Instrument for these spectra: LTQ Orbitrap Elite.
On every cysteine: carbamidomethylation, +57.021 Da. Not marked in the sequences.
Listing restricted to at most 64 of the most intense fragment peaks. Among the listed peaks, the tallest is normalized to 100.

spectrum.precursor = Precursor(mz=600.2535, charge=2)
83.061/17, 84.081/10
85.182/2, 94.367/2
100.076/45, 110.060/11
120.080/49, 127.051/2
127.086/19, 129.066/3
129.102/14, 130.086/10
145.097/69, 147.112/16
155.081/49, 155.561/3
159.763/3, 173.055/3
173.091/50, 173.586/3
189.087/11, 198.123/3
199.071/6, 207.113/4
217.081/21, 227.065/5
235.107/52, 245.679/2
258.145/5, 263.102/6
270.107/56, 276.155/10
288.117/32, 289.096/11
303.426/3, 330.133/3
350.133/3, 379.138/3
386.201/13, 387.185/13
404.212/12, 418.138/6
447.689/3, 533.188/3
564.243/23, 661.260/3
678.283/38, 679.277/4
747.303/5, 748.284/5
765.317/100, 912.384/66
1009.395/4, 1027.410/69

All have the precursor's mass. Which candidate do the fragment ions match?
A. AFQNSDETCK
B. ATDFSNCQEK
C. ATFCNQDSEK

ATDFSNCQEK, choice B. For the b and y ions, the match counts are 1 for A, 10 for B and 4 for C.

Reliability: very strong
Peak labels: 765.317 [y6+]; 1027.410 [y8+]; 145.097 [a2+]; 912.384 [y7+]; 270.107 [b3-H2O+]; 235.107 [FS internal]; 173.091 [b2+]; 155.081 [b2-H2O+]; 120.080 [F immonium]; 678.283 [y5+]; 288.117 [b3+]; 564.243 [y4+]; 217.081 [TD internal]; 147.112 [y1+]; 129.102 [y1-H2O+]; 387.185 [y3-NH3+]; 386.201 [y3-H2O+]; 404.212 [y3+]; 289.096 [CQ internal]; 189.087 [TD-CO internal]; 276.155 [y2+]; 130.086 [y1-NH3+]; 84.081 [K-NH3 immonium]; 199.071 [TD-H2O internal]; 418.138 [CQE internal]; 263.102 [DF internal]; 747.303 [y6-H2O+]; 258.145 [y2-H2O+]; 748.284 [y6-NH3+]; 679.277 [y5+ M+1]; 1009.395 [y8-H2O+]; 207.113 [FS-CO internal]; 661.260 [y5-NH3+]; 350.133 [DFS internal]; 447.689 [y7-H2O++]